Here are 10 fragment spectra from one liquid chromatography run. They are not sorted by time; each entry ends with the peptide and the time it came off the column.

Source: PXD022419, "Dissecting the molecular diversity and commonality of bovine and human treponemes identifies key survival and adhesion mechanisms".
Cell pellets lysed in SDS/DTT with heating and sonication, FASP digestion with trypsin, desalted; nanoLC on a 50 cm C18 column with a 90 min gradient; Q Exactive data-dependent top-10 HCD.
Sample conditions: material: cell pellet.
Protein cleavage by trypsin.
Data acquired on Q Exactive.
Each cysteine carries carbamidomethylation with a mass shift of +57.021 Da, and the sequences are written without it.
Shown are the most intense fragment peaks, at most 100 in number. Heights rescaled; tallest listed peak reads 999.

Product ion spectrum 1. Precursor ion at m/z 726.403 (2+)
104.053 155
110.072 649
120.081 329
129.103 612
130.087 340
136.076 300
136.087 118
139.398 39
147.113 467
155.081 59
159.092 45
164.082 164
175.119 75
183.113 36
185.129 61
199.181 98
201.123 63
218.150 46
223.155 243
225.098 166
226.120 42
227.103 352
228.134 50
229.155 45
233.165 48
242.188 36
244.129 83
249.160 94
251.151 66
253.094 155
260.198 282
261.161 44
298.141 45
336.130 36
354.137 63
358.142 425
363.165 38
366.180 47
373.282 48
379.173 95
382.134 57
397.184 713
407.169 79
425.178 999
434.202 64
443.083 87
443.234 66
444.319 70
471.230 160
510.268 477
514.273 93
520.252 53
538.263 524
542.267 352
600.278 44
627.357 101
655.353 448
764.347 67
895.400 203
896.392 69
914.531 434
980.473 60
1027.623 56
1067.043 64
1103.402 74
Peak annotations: 147.113 y1, 260.198 y2, 373.282 y3, 444.319 y4, 914.531 y8, 1027.623 y9, 425.178 b4, 538.263 b5, 895.400 b8, 129.103 y1-H2O, 130.087 y1-NH3, 242.188 y2-H2O, 155.081 b2-H2O, 407.169 b4-H2O, 520.252 b5-H2O, 397.184 a4, 510.268 a5, 358.142 int PEM, 366.180 int DHI, 471.230 int IPEM, 542.267 int PEMIA, 655.353 int PEMIAL, 104.053 immonium M, 110.072 immonium H
Peptide: ATDHIPEMIALIK [firm]
Elution time: 56.8 minutes

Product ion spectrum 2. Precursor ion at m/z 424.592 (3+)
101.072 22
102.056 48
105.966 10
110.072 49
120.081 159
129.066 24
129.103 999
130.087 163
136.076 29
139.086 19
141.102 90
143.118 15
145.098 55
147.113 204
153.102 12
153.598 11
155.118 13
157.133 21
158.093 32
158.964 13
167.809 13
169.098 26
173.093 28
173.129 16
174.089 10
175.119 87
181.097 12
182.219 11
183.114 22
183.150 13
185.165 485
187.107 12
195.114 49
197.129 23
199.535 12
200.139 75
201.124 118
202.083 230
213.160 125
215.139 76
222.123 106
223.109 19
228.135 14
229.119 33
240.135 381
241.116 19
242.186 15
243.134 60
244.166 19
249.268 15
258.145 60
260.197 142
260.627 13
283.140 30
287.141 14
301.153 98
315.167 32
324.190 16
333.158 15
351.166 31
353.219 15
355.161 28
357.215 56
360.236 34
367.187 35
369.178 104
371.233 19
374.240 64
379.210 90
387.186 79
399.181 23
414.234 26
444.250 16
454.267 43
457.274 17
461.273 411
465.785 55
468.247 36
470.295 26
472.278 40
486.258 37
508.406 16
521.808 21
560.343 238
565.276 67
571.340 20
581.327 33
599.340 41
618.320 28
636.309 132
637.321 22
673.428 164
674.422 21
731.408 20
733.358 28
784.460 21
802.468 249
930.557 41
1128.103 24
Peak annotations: 147.113 y1, 260.197 y2, 374.240 y3, 461.273 y4, 560.343 y5, 673.428 y6, 802.468 y7, 930.557 y8, 465.785 y8²⁺, 213.160 b2, 470.295 b4, 599.340 b5, 129.103 y1-H2O, 130.087 y1-NH3, 242.186 y2-H2O, 357.215 y3-NH3, 444.250 y4-NH3, 784.460 y7-H2O, 457.274 y8-NH3²⁺, 324.190 b3-H2O, 581.327 b5-H2O, 185.165 a2, 283.140 int VSN-H2O, 301.153 int VSN, 315.167 int SNI, 353.219 int KEI-H2O, 369.178 int EKE-H2O, 371.233 int KEI, 387.186 int EKE, 414.234 int IVSN, 486.258 int VEKE, 102.056 immonium E
Peptide: LVEKEIVSNIK [firm]
Elution time: 34.1 minutes

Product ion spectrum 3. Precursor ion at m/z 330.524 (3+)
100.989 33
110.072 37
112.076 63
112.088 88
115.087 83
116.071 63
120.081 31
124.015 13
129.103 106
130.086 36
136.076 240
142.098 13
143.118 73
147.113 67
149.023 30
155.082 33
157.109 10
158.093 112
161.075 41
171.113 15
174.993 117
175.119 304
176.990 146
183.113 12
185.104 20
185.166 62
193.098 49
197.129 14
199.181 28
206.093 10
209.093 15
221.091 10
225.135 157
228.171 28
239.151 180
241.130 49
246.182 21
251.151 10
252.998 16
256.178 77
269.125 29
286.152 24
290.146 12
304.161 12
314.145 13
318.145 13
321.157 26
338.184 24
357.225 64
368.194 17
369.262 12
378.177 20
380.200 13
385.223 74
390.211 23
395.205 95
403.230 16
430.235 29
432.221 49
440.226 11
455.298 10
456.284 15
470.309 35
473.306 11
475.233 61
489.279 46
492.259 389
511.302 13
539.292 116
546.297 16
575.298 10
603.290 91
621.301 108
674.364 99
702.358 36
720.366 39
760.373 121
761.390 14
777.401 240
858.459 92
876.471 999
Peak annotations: 175.119 y1, 338.184 y2, 395.205 y3, 492.259 y4, 621.301 y5, 777.401 y6, 876.471 y7, 369.262 b3, 157.109 y1-H2O, 158.093 y1-NH3, 321.157 y2-NH3, 378.177 y3-NH3, 475.233 y4-NH3, 603.290 y5-H2O, 760.373 y6-NH3, 380.200 y6-H2O²⁺, 858.459 y7-H2O, 185.166 a2, 155.082 int PG, 193.098 int GY-CO, 221.091 int GY, 256.178 int VR, 286.152 int RE, 318.145 int PGY, 385.223 int VRE, 440.226 int REPG, 112.088 immonium R-NH3, 136.076 immonium Y
Peptide: IVREPGYR [firm]
Elution time: 19.8 minutes

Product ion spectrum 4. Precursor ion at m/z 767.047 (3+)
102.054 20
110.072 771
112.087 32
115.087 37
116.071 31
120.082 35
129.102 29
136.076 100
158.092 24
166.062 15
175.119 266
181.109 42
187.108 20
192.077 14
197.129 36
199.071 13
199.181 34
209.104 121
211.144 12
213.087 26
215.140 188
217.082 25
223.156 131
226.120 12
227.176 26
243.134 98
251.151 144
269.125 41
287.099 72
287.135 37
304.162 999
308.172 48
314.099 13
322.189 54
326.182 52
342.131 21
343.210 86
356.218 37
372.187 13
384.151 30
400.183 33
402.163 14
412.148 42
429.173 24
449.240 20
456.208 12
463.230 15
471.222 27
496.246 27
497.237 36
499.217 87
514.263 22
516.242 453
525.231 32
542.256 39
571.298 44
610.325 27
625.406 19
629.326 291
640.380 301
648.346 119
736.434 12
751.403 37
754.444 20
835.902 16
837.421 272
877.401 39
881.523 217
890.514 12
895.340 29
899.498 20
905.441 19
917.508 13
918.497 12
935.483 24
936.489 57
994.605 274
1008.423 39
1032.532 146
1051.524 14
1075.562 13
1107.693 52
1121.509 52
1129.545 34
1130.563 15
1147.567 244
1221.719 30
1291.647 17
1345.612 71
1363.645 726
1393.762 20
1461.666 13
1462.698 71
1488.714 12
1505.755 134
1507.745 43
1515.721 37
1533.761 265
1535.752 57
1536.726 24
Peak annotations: 175.119 y1, 304.162 y2, 516.242 y4, 629.326 y5, 837.421 y7, 936.489 y8, 1051.524 y9, 243.134 b2, 356.218 b3, 625.406 b5, 754.444 b6, 917.508 b7, 1032.532 b8, 1147.567 b9, 1363.645 b11, 1462.698 b12, 1533.761 b13, 835.902 b14²⁺, 158.092 y1-NH3, 287.135 y2-NH3, 402.163 y3-NH3, 499.217 y4-NH3, 736.434 b6-H2O, 899.498 b7-H2O, 1129.545 b9-H2O, 1345.612 b11-H2O, 1515.721 b13-H2O, 102.054 a1, 215.140 a2, 1505.755 a13, 181.109 int AH-CO, 199.071 int DT-H2O, 199.181 int LL-CO, 209.104 int AH, 211.144 int LP, 213.087 int PD, 217.082 int DT, 223.156 int HL-CO, 227.176 int LL, 251.151 int HL, 308.172 int VAH, 322.189 int AHL, 342.131 int PDE, 463.230 int HLPD, 110.072 immonium H, 112.087 immonium R-NH3, 136.076 immonium Y
Peptide: ELLLREYDDTDVAHLPDER [firm]
Elution time: 52.0 minutes

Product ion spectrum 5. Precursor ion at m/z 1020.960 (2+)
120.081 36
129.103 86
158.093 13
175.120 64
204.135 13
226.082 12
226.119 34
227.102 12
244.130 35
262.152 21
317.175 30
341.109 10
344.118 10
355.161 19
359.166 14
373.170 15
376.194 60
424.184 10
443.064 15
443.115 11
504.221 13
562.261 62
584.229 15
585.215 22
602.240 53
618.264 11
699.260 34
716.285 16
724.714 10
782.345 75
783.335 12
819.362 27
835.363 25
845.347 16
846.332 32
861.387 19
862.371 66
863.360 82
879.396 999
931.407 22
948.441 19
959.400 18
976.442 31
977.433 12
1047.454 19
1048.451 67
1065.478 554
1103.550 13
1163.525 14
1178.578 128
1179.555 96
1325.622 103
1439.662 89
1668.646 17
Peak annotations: 175.120 y1, 262.152 y2, 376.194 y3, 562.261 y5, 782.345 y7, 879.396 y8, 1065.478 y9, 1178.578 y10, 1325.622 y11, 1439.662 y12, 244.130 b2, 373.170 b3, 602.240 b5, 716.285 b6, 863.360 b7, 976.442 b8, 158.093 y1-NH3, 359.166 y3-NH3, 861.387 y8-H2O, 862.371 y8-NH3, 1047.454 y9-H2O, 1048.451 y9-NH3, 226.119 b2-H2O, 227.102 b2-NH3, 355.161 b3-H2O, 584.229 b5-H2O, 585.215 b5-NH3, 699.260 b6-NH3, 845.347 b7-H2O, 846.332 b7-NH3, 959.400 b8-NH3, 835.363 a7, 948.441 a8, 120.081 immonium F
Peptide: KDENDNFIWPGYGENSR [firm]
Elution time: 51.1 minutes

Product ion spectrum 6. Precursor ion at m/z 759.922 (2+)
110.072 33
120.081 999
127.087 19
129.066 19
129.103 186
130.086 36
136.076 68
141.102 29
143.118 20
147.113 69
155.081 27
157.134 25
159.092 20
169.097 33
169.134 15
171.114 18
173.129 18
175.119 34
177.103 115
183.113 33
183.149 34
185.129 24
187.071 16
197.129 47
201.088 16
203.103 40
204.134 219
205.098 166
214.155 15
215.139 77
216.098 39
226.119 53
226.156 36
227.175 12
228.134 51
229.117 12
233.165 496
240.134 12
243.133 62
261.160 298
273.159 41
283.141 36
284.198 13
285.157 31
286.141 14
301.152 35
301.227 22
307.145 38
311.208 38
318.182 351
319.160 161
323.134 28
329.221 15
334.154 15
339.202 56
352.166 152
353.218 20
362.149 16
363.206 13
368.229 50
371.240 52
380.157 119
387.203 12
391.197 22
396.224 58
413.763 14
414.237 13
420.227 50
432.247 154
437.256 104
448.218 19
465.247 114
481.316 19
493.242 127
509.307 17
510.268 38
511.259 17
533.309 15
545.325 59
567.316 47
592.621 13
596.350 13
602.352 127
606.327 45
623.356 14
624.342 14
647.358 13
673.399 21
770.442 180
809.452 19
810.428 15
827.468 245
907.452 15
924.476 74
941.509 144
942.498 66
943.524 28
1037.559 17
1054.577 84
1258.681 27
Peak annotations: 147.113 y1, 204.134 y2, 319.160 y3, 432.247 y4, 545.325 y5, 602.352 y6, 770.442 y8, 827.468 y9, 414.237 y9²⁺, 941.509 y10, 1258.681 y13, 261.160 b2, 318.182 b3, 465.247 b4, 129.103 y1-H2O, 130.086 y1-NH3, 301.152 y3-H2O, 809.452 y9-H2O, 810.428 y9-NH3, 924.476 y10-NH3, 1037.559 y11-NH3, 233.165 a2, 437.256 a4, 127.087 int GP-CO, 129.066 int AG, 141.102 int PA-CO, 143.118 int GL-CO, 155.081 int GP, 169.097 int PA, 171.114 int GL, 177.103 int FG-CO, 205.098 int FG, 226.119 int GPA, 227.175 int LI, 228.134 int LN, 229.117 int ID, 283.141 int GPAG, 284.198 int GLI, 285.157 int LNG, 286.141 int IDG, 339.202 int PAGL, 352.166 int FGF, 567.316 int PAGLID, 120.081 immonium F
Peptide: LFGFLNGPAGLIDGK [firm]
Elution time: 74.2 minutes

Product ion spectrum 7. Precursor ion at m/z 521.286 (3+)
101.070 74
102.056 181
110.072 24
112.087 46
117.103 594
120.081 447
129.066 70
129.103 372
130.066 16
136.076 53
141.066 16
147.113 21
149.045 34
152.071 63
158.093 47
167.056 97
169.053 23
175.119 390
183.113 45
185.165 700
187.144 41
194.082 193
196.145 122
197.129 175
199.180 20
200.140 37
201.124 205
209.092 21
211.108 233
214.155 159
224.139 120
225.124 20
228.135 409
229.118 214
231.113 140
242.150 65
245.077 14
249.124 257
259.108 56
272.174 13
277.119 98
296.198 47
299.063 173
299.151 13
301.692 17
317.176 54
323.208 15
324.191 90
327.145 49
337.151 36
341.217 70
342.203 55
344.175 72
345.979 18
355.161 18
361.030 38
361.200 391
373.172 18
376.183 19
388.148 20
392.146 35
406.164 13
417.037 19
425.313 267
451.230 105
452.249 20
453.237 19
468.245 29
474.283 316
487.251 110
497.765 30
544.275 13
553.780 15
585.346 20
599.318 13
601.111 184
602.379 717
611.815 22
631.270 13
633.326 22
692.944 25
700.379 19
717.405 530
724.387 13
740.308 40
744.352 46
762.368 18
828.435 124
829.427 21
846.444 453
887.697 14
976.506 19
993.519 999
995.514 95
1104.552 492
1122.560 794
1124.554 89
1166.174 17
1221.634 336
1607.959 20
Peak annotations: 175.119 y1, 361.200 y2, 474.283 y3, 602.379 y4, 301.692 y4²⁺, 717.405 y5, 846.444 y6, 993.519 y7, 1122.560 y8, 1221.634 y9, 228.135 b2, 341.217 b3, 158.093 y1-NH3, 344.175 y2-NH3, 585.346 y4-NH3, 700.379 y5-NH3, 828.435 y6-H2O, 829.427 y6-NH3, 1104.552 y8-H2O, 211.108 b2-NH3, 323.208 b3-H2O, 324.191 b3-NH3, 200.140 a2, 201.124 int VE-CO, 214.155 int QL-CO, 229.118 int VE, 242.150 int QL, 245.077 int ED, 249.124 int EF-CO, 259.108 int EF-H2O, 277.119 int EF, 342.203 int LVE, 355.161 int EDK-H2O, 373.172 int EDK, 392.146 int FED, 406.164 int EFE, 101.070 immonium Q, 102.056 immonium E, 112.087 immonium R-NH3, 120.081 immonium F
Peptide: VQLVEFEDKIWR [firm]
Elution time: 58.1 minutes

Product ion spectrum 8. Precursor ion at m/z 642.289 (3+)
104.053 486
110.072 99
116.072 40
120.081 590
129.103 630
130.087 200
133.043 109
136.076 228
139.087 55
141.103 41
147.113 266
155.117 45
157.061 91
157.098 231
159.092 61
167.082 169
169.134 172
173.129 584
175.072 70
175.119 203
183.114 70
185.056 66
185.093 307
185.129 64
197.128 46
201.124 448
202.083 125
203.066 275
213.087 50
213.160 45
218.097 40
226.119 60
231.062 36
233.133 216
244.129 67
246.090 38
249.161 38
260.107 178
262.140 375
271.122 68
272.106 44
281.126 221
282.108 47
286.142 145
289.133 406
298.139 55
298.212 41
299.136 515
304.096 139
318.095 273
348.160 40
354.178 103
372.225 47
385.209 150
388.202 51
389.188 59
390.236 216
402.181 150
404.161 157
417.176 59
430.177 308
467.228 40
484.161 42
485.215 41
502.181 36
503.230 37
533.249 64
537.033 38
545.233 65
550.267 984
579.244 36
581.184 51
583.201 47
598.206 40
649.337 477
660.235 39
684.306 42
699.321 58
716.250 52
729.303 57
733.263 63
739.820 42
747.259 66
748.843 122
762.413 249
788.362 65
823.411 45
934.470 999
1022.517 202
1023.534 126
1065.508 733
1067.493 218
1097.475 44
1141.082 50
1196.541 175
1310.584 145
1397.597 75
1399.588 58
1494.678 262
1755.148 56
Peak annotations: 147.113 y1, 262.140 y2, 390.236 y3, 550.267 y4, 649.337 y5, 762.413 y6, 934.470 y8, 1065.508 y9, 533.249 y9²⁺, 1196.541 y10, 1310.584 y11, 1397.597 y12, 699.321 y12²⁺, 1494.678 y13, 201.124 b2, 729.303 b7, 129.103 y1-H2O, 130.087 y1-NH3, 244.129 y2-H2O, 372.225 y3-H2O, 183.114 b2-H2O, 298.139 b3-H2O, 173.129 a2, 157.098 int PS-CO, 167.082 int PS-H2O, 175.072 int SD-CO, 185.056 int SD-H2O, 185.093 int PS, 202.083 int SN, 203.066 int SD, 213.087 int DP, 213.160 int IV, 218.097 int NM-CO, 231.062 int DD, 246.090 int NM, 260.107 int VC, 281.126 int PSN-H2O, 286.142 int GDI, 289.133 int CK, 299.136 int PSN, 304.096 int MGD, 318.095 int SDD, 385.209 int GDIV, 388.202 int VCK, 404.161 int CKD, 430.177 int PSNM, 503.230 int VCKD, 104.053 immonium M, 133.043 immonium C(cam)
Peptide: ISDDPSNMMGDIVCKDK [firm]
Elution time: 48.4 minutes

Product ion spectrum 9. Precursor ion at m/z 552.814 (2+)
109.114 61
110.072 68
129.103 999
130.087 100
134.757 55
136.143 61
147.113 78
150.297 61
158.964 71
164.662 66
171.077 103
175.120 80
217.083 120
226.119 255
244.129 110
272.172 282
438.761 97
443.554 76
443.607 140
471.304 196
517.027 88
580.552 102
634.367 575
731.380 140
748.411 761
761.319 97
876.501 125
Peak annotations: 175.120 y1, 272.172 y2, 471.304 y4, 634.367 y5, 748.411 y6, 876.501 y7, 438.761 y7²⁺, 731.380 y6-NH3, 244.129 int DK
Peptide: LDKNYAKPR [firm]
Elution time: 15.3 minutes

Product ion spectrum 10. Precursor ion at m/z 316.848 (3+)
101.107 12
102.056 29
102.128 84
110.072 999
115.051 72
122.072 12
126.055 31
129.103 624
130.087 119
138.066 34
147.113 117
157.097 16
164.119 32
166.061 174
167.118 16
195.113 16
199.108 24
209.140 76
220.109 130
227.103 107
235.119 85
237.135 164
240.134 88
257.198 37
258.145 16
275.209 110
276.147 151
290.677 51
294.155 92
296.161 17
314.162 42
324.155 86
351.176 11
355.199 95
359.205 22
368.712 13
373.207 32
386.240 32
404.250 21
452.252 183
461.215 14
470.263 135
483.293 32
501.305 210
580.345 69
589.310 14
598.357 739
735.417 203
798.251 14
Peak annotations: 147.113 y1, 275.209 y2, 404.250 y3, 501.305 y4, 598.357 y5, 735.417 y6, 115.051 b2, 351.176 b4, 129.103 y1-H2O, 130.087 y1-NH3, 257.198 y2-H2O, 386.240 y3-H2O, 483.293 y4-H2O, 580.345 y5-H2O, 290.677 y5-H2O²⁺, 359.205 y6-H2O²⁺, 157.097 int GV, 167.118 int PP-CO, 195.113 int PP, 199.108 int PE-CO, 209.140 int VH-CO, 227.103 int PE, 235.119 int HP, 237.135 int VH, 240.134 int EK-H2O, 258.145 int EK, 294.155 int GVH, 324.155 int PPE, 355.199 int PEK, 452.252 int PPEK, 461.215 int HPPE, 101.107 immonium K, 102.056 immonium E, 110.072 immonium H
Peptide: GGVHPPEKK [firm]
Elution time: 12.9 minutes